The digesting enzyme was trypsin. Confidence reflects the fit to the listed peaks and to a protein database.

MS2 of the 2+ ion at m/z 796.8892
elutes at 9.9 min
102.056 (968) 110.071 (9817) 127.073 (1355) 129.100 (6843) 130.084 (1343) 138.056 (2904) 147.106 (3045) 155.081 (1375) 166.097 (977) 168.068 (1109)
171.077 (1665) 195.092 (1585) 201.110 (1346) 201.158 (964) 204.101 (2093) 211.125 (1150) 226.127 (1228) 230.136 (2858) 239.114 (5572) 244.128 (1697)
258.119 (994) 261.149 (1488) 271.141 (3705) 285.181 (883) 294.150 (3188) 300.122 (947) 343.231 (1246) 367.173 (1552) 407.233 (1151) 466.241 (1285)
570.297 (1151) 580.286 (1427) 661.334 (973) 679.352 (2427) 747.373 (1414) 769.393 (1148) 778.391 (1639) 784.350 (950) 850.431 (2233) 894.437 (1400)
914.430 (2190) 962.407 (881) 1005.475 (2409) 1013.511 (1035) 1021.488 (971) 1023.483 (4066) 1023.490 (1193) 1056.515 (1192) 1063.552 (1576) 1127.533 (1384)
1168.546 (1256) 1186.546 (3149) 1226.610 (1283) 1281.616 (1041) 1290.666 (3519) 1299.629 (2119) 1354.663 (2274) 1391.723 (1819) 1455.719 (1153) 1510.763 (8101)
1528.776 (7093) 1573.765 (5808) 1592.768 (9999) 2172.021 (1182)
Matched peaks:
- immonium E, 102.056
- immonium H, 110.071
- y1-NH3, 130.084
- b2, 239.114
- y2, 294.150
- b4, 367.173
- y3, 407.233
- b5, 466.241
- y4, 570.297
- b6, 580.286
- b7-H2O, 661.334
- b7, 679.352
- y7-CH4SO, 850.431
- b9, 894.437
- y7, 914.430
- b10-H2O, 1005.475
- y8, 1013.511
- b10, 1023.483
- y9, 1127.533
- b11-H2O, 1168.546
- b11, 1186.546
- y10, 1226.610
- b12-H2O, 1281.616
- y12-CH4SO, 1290.666
- b12, 1299.629
- y12, 1354.663
- y13-CH4SO, 1391.723
- y13, 1455.719
- prec, 1592.768
Match: HTGAVNVSQEYLM[+15.9949]K
Estimated probability: 0.99
Molecular formula: C68H109N19O23S; Bond coverage: 10 of 13; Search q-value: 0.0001; Neutral mass: 1591.764 Da; Order taken from the database: G3-A4, S8-Q9, M13-K14